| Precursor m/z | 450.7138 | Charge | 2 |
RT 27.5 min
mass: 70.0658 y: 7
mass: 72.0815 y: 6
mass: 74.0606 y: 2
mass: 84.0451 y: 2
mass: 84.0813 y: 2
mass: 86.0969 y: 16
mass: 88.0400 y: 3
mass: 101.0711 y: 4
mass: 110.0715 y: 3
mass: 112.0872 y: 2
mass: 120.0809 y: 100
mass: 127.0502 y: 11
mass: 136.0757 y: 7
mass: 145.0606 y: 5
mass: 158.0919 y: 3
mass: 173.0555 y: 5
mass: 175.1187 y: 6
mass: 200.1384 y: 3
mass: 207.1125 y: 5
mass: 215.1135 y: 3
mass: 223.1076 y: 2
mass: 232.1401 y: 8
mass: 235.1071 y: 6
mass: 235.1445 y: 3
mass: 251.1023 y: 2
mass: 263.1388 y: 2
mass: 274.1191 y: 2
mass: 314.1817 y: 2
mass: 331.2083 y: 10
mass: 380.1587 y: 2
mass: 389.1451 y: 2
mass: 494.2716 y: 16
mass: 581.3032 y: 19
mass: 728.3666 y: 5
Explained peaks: 175.1187 y1+ +R | 232.1401 y2+ +G | 331.2083 y3+ +V | 494.2716 y4+ +Y | 581.3032 y5+ +S | 728.3666 y6+ +F | 173.0555 b2+ +GD | 158.0919 y1-NH3+ | 215.1135 y2-NH3+ | 314.1817 y3-NH3+ | 389.1451 b4-H2O+ | 145.0606 a2+ | 207.1125 internal FS-CO | 223.1076 internal SY-CO | 235.1071 internal FS | 235.1445 internal YV-CO | 251.1023 internal SY | 263.1388 internal YV | 72.0815 imm. V | 88.0400 imm. D | 112.0872 imm. R-NH3 | 120.0809 imm. F | 136.0757 imm. Y
Interpretation: GDFSYVGR
P(correct): 0.99
Chemical formula: C40H57N11O13
Calculated monoisotopic mass: 899.4137 Da
Intensity explained: 81%
Taxon: Escherichia coli

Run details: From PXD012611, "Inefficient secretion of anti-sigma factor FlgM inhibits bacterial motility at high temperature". Origin (species): Escherichia coli. Recorded for this sample: run type: fraction series; material: cells; pool: peptides of all growth temperatures (37°C and 42°C); extract: high pH reversed-phase peptide fraction. Protein digestion was performed with trypsin. Tandem mass spectra were obtained on Q Exactive.